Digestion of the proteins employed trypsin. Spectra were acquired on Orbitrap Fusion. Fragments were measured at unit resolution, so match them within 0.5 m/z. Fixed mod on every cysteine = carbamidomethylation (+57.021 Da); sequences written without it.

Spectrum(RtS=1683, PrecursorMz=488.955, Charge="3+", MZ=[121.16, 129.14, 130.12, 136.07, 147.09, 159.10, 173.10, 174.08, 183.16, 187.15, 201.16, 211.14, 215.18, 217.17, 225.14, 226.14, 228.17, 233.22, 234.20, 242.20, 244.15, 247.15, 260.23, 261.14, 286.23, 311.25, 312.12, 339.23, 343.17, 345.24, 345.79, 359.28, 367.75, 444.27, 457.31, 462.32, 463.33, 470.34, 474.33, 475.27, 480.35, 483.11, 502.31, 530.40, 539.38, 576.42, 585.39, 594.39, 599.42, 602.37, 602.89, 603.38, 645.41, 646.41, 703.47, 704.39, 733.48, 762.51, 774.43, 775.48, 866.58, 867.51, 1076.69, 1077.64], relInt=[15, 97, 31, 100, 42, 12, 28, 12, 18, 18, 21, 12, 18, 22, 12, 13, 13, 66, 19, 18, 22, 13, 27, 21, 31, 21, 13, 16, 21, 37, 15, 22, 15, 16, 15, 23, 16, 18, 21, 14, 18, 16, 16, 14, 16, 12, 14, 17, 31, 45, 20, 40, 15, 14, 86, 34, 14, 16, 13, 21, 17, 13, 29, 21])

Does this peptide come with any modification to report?
No, none to report.

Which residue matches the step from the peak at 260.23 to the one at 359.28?
The step is 99.05; valine (V) has residue mass 99.07 and matches it.

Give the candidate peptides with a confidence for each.
FLKPLYTDQVLK
Confidence: confident
Runners-up: none

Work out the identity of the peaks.
129.14,y1-H2O
136.07,imm. Y
147.09,y1
233.22,a2
242.20,y2-H2O
260.23,y2
359.28,y3
470.34,y4-NH3
483.11,prec-H2O³⁺
585.39,y5-NH3
599.42,b5
602.37,y5
602.89,y10²⁺
703.47,y6
704.39,y6 13C
762.51,b6
866.58,y7
1076.69,y9
1077.64,y9 13C

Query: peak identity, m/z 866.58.
m/z: 866.58 | Ion: y7 | Description: the last 7 residues (YTDQVLK), charge 1+

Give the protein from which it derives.
Uncharacterized protein (Nmar_1044, A9A3K8), residues 90 to 101.

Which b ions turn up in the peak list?
b5 and b6.